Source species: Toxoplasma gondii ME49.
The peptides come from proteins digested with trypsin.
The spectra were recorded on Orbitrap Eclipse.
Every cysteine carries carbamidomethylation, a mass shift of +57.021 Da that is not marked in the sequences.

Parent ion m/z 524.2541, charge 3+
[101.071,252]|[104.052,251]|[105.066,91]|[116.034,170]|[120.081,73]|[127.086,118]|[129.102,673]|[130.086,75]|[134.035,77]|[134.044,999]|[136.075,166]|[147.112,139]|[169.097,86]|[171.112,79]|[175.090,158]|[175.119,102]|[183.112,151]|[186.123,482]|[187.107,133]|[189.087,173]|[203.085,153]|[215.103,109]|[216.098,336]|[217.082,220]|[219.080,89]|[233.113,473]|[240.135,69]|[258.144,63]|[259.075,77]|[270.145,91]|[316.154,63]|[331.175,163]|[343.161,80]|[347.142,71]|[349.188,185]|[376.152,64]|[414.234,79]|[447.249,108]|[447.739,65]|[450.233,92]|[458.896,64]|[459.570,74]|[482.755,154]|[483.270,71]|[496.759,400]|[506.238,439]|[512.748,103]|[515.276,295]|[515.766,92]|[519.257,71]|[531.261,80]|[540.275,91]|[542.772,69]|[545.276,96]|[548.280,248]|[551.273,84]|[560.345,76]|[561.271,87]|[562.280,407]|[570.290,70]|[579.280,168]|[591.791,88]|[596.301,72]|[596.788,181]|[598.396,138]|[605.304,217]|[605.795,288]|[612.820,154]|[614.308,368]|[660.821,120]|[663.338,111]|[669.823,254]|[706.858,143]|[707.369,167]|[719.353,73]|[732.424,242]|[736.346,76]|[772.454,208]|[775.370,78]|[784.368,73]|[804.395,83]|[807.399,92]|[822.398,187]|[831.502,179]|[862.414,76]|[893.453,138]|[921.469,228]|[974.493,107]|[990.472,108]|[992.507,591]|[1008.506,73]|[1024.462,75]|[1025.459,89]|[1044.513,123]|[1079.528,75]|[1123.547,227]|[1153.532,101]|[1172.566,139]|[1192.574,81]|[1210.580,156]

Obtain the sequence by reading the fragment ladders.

The precursor is at m/z 524.2541, its charge is 3+, and its neutral mass is 1569.740 Da.

Beginning at a proton (1.007), read the b ions from the N-terminus:
b2 186.123: +185.116 = a gap that may be G + K (this step gives no order)
b3 349.188: +163.065 = Y
b4 450.233: +101.045 = T
b5 579.280: +129.047 = E
b6 707.369: +128.089 = K
b7 822.398: +115.029 = D
b8 921.469: +99.071 = V
b9 992.507: +71.038 = A
b10 1123.547: +131.040 = M
b11 1210.580: +87.033 = S
The whole peptide (MH+ - H2O) lies 342.16 above the last b ion, matching a stretch that the mass alone does not identify

Result: [185.116]YTEKDVAMS[342.16], incomplete where a mass is shown.

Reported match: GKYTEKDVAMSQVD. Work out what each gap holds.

GK weighs 185.116, for the gap of 185.116.
QVD weighs 342.154, for the gap of 342.16.
Whole peptide: calculated 1569.734 Da, measured 1569.740.

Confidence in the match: 0.99
Explained peaks: 101.071 Q immonium, 104.052 M immonium, 116.034 y1-H2O, 134.044 y1, 136.075 Y immonium, 169.097 b2-NH3, 171.112 internal VA, 175.090 internal AM-CO, 186.123 b2, 203.085 internal AM, 215.103 y2-H2O, 216.098 internal SQ, 219.080 internal MS, 233.113 y2, 240.135 internal EK-H2O, 258.144 internal EK, 331.175 b3-H2O, 343.161 y3-H2O, 347.142 internal MSQ, 349.188 b3, 414.234 internal KDVA, 450.233 b4, 496.759 b9^2, 561.271 y10^2, 562.280 b10^2, 579.280 b5, 596.788 b11-H2O^2, 605.795 b11^2, 660.821 b12-H2O^2, 669.823 b12^2, 707.369 b6, 719.353 b13^2, 804.395 b7-H2O, 822.398 b7, 921.469 b8, 974.493 b9-H2O, 992.507 b9, 1123.547 b10, 1192.574 b11-H2O, 1210.580 b11